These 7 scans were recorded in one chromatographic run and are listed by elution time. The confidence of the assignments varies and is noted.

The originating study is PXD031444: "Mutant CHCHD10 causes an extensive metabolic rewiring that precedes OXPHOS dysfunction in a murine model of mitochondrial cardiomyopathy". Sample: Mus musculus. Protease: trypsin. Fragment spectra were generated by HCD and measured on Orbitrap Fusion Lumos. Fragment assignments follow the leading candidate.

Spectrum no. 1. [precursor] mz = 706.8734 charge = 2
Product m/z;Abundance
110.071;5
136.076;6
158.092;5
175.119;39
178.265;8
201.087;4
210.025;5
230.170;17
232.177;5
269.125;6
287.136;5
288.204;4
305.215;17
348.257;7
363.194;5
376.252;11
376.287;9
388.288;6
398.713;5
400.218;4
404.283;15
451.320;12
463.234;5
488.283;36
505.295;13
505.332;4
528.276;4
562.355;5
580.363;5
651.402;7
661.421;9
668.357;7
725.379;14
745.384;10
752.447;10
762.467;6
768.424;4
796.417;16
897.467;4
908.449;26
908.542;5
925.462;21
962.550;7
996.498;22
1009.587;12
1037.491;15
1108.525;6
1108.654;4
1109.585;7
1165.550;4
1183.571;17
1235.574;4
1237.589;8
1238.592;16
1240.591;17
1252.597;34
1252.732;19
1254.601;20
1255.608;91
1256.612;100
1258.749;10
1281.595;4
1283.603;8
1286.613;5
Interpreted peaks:
136.08	Y immonium
158.09	y1-NH3
175.12	y1
287.14	y2-NH3
305.22	intact tag
348.26	a1
376.25	b1
400.22	y3-NH3
488.28	y4
505.30	b2
668.36	b3
725.38	b4
745.38	y7
768.42	a5
796.42	b5
897.47	a6
908.45	y8
925.46	b6
996.50	b7
1037.49	y9
1109.59	b8
Assignment: [+304.2071]-AEYGAEALER
Chance of being right: 0.99

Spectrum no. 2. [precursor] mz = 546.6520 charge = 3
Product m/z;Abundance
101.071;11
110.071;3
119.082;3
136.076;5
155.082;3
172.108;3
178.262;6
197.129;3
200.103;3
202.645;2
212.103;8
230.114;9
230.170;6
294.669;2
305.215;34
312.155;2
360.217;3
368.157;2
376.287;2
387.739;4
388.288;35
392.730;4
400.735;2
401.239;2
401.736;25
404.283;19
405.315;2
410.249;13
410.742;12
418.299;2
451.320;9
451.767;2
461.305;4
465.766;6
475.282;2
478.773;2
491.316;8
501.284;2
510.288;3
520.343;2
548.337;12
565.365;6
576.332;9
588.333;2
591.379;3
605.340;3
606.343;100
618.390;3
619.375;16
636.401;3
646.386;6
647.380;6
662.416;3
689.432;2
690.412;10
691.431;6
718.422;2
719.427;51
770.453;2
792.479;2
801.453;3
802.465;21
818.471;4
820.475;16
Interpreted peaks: nothing assigned
Assignment: no peptide assigned

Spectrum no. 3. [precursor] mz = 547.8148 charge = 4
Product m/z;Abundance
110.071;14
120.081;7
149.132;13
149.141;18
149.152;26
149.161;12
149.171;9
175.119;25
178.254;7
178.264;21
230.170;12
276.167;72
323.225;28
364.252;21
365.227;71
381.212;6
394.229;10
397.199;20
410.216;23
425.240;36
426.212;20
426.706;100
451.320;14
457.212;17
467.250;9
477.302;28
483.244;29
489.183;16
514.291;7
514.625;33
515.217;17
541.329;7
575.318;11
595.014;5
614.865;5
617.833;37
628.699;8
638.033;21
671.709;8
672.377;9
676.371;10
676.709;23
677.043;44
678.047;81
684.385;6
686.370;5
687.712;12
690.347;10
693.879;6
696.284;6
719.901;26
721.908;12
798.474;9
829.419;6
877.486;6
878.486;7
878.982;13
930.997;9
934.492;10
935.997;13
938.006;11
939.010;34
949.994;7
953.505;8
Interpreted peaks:
120.08	F immonium
175.12	y1
276.17	y2
477.30	b3^2
541.33	b4^2
575.32	y5
595.01	b10^3
614.87	b5^2
617.83	y10^2
638.03	b11^3
671.71	b12^3
690.35	y6
829.42	y7-NH3
Assignment: [+304.2071]-K[+304.2071]TDQFLRDAVETR with an M+1 precursor
Chance of being right: 0.99

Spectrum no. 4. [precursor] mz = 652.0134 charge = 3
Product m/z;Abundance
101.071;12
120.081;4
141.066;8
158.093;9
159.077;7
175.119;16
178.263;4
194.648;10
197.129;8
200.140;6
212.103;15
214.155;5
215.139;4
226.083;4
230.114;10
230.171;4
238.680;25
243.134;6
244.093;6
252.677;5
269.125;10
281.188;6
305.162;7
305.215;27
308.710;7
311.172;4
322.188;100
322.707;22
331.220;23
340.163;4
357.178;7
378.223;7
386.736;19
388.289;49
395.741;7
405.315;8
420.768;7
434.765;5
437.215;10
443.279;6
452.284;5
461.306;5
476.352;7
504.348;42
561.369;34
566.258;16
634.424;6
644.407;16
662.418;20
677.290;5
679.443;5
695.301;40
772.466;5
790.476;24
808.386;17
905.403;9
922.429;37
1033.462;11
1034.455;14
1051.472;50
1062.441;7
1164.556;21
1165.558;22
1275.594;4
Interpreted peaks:
101.07	Q immonium
120.08	F immonium
141.07	int. GT-H2O
158.09	y1-NH3
159.08	int. GT
175.12	y1
212.10	int. TQ-H2O
215.14	int. IE-CO
226.08	int. EN-H2O
230.11	int. TQ
243.13	int. IE
244.09	int. EN
252.68	b2^2
281.19	b3^2
305.16	y2-NH3
305.22	intact tag
322.19	y2
322.71	b4-H2O^2
357.18	int. IEN
386.74	b5-H2O^2
395.74	b5^2
405.32	a1
437.22	y3
443.28	b6-H2O^2
452.28	b6^2
476.35	a2
504.35	b2
561.37	b3
566.26	y4
634.42	a4
644.41	b4-H2O
662.42	b4
677.29	y5-H2O
695.30	y5
772.47	b5-H2O
790.48	b5
808.39	y6
905.40	y7-NH3
922.43	y7
1033.46	y8-H2O
1051.47	y8
1164.56	y9
1165.56	y9+i
1275.59	y10-NH3
Assignment: K[+304.2071]AGTQIENIEEDFR
Chance of being right: 0.90
Competing matches: [+304.2071]-KAGTQIENIEEDFR 0.10

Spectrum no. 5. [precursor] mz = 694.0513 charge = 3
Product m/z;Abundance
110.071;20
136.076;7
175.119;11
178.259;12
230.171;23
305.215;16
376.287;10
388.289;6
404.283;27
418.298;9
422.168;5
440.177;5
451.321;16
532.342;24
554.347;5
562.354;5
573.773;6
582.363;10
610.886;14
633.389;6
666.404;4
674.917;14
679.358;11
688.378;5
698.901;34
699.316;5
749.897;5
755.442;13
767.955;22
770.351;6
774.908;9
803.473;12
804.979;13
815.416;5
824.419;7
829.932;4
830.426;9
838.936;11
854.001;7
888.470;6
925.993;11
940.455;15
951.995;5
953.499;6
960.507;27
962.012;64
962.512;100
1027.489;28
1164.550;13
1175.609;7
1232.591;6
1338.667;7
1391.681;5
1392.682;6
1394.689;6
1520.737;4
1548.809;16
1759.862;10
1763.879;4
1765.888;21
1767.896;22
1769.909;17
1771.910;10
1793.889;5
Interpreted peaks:
136.08	Y immonium
305.22	intact tag
376.29	a1
404.28	b1
451.32	y1
532.34	b2
582.36	y2
688.38	parent-NH3^3
774.91	y11^2
829.93	y12-H2O^2
830.43	y12-NH3^2
838.94	y12^2
960.51	y5
1175.61	y8
1338.67	y9
1548.81	y11
Assignment: [+304.2071]-VQPIYGGTNEIMK[+304.2071] with a sodium ion in place of a proton (+21.982 Da) (unlocalised)
Chance of being right: 0.90

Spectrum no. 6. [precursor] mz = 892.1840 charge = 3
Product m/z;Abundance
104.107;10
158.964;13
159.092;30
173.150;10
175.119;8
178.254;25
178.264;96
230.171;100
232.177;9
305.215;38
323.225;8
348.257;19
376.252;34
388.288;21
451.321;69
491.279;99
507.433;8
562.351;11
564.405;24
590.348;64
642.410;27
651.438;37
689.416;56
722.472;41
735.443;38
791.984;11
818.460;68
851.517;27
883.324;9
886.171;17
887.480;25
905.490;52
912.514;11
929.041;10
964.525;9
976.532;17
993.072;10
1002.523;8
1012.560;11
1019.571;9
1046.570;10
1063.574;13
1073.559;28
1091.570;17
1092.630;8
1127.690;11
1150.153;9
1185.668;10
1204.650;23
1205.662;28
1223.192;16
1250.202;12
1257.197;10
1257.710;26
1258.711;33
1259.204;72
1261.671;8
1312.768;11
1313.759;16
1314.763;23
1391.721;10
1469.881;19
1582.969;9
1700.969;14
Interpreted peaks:
159.09	W immonium
305.22	intact tag
348.26	a1
376.25	b1
451.32	y1
491.28	b2
562.35	a3
564.41	y2
590.35	b3
642.41	y6^2
651.44	y3
689.42	b4
722.47	y4
735.44	y8^2
791.98	y9^2
818.46	b5
851.52	y5
886.17	parent-NH3^3
887.48	b6-H2O
905.49	b6
976.53	b12^2
993.07	y12^2
1046.57	b14-H2O^2
1063.57	a7
1073.56	b7-H2O
1091.57	b7
1204.65	b8
1205.66	b8+i
1261.67	b9
1469.88	y8
1582.97	y9
Assignment: [+304.2071]-ADVVESWIGEK[+304.2071]EASLK[+304.2071] with an M+1 precursor
Chance of being right: 0.99

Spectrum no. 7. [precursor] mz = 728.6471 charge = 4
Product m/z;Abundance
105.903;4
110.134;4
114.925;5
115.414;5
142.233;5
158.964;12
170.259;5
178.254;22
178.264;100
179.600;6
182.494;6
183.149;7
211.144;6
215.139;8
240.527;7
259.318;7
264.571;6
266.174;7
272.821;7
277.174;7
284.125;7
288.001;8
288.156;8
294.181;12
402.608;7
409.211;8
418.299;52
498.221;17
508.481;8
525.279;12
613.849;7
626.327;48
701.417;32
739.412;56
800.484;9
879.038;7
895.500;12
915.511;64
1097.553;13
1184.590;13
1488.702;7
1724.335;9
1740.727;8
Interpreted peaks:
183.15	int. PL-CO
211.14	int. PL
215.14	int. LT
284.13	int. PAD
288.16	int. SSL
418.30	b1
498.22	int. PADVD
525.28	y5
626.33	y6
701.42	b4
739.41	y7
800.48	b5
895.50	y9
915.51	b6
1097.55	y11
1184.59	y12
Assignment: [+304.2071]-IPADVDPLTITSSLSSDGVLTVN[-17.0265]GPR
Chance of being right: 0.35